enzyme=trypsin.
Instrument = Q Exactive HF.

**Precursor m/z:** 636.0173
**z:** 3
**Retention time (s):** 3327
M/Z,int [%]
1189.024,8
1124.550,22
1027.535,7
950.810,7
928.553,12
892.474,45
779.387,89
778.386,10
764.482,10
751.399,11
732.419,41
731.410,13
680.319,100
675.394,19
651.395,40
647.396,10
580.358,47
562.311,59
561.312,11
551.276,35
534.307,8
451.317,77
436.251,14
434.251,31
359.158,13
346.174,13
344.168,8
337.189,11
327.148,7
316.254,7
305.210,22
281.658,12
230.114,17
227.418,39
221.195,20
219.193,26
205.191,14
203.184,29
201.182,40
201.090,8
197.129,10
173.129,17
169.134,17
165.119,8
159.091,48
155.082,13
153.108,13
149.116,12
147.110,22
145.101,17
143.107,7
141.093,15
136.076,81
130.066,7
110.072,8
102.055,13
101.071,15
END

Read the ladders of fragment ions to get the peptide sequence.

The 3+ precursor at m/z 636.0173 corresponds to a neutral mass of 1905.030 Da.

y ladder, starting at 19.018 for water plus a proton, read from the C-terminus:
y1 451.317: +432.299 = K(+304.21)
y2 580.358: +129.041 = E
y3 651.395: +71.037 = A
y4 764.482: +113.087 = L/I
Remaining mass between the last y ion and MH+: 1141.56 = a gap that this step does not resolve

b series, read from the N-terminus, beginning at a proton (1.007):
b1 436.251: +435.244 = M with the terminal +304.21
b2 551.276: +115.025 = D
b3 680.319: +129.043 = E
b4 779.387: +99.068 = V
b5 892.474: +113.087 = L/I

From b 892.474, y 764.482 and the neutral mass: 250.09 = maybe S + Y; order not shown

That gives (itraq8)-MDEVL{250.09}LAEK(itraq8); these steps do not settle the rest. L is written for L/I.

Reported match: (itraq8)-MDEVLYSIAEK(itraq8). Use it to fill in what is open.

250.09 Da is YS, whose residues add up to 250.095.
The whole peptide comes to 1905.038 Da, against 1905.030 measured.

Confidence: secure
Matched peaks: 680.319 b3, 779.387 b4, 136.076 immonium Y, 451.317 y1, 580.358 y2, 892.474 b5, 651.395 y3, 551.276 b2, 305.210 intact tag, 1124.550 b7-H2O, 436.251 b1, 102.055 immonium E, 764.482 y4